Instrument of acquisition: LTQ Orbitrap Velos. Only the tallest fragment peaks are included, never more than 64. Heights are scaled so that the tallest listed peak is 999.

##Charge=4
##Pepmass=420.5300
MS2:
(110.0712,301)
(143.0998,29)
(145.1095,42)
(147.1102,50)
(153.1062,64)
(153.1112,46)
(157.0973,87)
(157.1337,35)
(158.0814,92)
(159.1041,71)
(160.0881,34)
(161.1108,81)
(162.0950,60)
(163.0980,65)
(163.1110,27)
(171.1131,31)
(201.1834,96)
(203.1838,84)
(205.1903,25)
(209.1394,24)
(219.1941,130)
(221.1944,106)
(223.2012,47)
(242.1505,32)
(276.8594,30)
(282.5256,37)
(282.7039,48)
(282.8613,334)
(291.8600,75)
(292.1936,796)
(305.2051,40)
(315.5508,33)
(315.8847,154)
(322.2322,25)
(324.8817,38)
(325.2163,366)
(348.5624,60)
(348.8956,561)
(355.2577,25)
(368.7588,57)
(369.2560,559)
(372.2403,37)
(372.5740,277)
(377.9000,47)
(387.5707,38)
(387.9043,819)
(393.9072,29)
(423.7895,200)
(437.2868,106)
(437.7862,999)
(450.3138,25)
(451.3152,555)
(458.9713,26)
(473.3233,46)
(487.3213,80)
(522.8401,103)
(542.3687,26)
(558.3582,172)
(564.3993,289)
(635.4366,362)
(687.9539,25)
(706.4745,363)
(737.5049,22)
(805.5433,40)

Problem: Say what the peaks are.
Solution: {"y1": 451.3152, "y2": 564.3993, "y2++": 282.7039, "y3": 635.4366, "y4": 706.4745, "y5": 805.5433, "b1": 737.5049, "b1++": 369.2560, "b2++": 437.7862, "b2+++": 292.1936, "b3++": 487.3213, "b3+++": 325.2163, "b4++": 522.8401, "b4+++": 348.8956, "b5++": 558.3582, "b5+++": 372.5740, "int VA": 171.1131, "int VAA": 242.1505, "H immonium": 110.0712}

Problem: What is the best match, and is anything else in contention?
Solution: (+304.21)-K(+304.21)HVAALK(+304.21) [98%]

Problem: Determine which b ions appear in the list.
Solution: b1, b2, b3, b4 and b5.

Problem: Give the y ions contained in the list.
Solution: y1, y2, y3, y4 and y5.

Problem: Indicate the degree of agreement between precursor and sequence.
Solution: Expected m/z 420.5328; deviation -6.7 ppm.

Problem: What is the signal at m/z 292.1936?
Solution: That's b2+++ at m/z 292.1936, in other words the first 2 residues (KH), charge 3+.